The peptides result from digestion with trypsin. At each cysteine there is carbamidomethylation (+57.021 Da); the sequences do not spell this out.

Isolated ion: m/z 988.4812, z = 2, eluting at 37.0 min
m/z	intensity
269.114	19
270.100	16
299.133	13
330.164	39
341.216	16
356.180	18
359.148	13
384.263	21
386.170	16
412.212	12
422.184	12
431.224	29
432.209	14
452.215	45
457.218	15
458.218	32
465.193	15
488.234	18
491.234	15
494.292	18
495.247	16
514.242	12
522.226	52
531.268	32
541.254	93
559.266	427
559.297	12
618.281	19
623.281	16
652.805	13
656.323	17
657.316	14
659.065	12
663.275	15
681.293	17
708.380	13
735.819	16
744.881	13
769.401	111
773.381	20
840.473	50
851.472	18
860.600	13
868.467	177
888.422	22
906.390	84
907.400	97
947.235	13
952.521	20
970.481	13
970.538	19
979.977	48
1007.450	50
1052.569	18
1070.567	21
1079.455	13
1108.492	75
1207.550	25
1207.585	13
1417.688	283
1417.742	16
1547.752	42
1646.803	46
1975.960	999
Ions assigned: {"b3+": 330.164, "b5+": 488.234, "y4+": 522.226, "b6-H2O+": 541.254, "b6+": 559.266, "y5+": 623.281, "b7+": 656.323, "y6-NH3+": 663.275, "y14++": 744.881, "b8+": 769.401, "y15++": 773.381, "a9+": 840.473, "b9+": 868.467, "y17++": 888.422, "y8+": 906.390, "y8+ isotope": 907.400, "precursor-NH3++": 979.977, "y9+": 1007.450, "b11-H2O+": 1052.569, "b11+": 1070.567, "y10+": 1108.492, "y11+": 1207.550, "y13+": 1417.688, "y16+": 1646.803, "precursor+": 1975.960}
Match: SLETGAPLVTTPEGTTNCK [tentative]; or SLETGAPIVTTPEGTTNCK [tentative]
Neutral mass: 1974.948 Da